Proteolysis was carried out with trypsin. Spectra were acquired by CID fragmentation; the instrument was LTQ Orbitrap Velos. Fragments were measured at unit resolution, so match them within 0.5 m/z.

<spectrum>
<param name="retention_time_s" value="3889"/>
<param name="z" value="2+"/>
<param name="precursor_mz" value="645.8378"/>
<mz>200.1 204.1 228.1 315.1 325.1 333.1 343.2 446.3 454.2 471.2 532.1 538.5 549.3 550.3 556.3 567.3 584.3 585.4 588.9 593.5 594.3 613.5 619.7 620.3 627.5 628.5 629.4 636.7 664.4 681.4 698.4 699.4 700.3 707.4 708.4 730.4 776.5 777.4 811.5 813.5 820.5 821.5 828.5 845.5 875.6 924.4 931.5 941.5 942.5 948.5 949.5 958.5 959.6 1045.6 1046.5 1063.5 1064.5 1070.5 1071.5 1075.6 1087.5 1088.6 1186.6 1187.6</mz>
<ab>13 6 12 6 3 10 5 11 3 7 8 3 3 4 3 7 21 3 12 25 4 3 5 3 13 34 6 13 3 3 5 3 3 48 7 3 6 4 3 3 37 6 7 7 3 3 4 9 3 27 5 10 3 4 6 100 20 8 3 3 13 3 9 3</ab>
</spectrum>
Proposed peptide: NLDQLNFLEGK (0.99)
Precursor mass error: -0.4 ppm
Measured neutral mass: 1289.661 Da
Peaks accounted for: 204.1 -> y2, 333.1 -> y3, 446.3 -> y4, 707.4 -> y6, 820.5 -> y7, 948.5 -> y8, 1063.5 -> y9, 588.9 -> y10^2+, 228.1 -> b2, 343.2 -> b3, 471.2 -> b4, 584.3 -> b5, 698.4 -> b6, 845.5 -> b7, 958.5 -> b8, 1087.5 -> b9, 931.5 -> y8-NH3, 1045.6 -> y9-H2O, 1046.5 -> y9-NH3, 325.1 -> b3-H2O, 454.2 -> b4-NH3, 567.3 -> b5-NH3, 681.4 -> b6-NH3, 828.5 -> b7-NH3, 941.5 -> b8-NH3, 1070.5 -> b9-NH3, 200.1 -> a2, 556.3 -> a5, 636.7 -> prec-H2O^2+, 585.4 -> b5 M+1, 708.4 -> y6 M+1, 821.5 -> y7 M+1, 942.5 -> b8-NH3 M+1, 949.5 -> y8 M+1, 959.6 -> b8 M+1, 1064.5 -> y9 M+1, 1071.5 -> b9-NH3 M+1, 1088.6 -> b9 M+1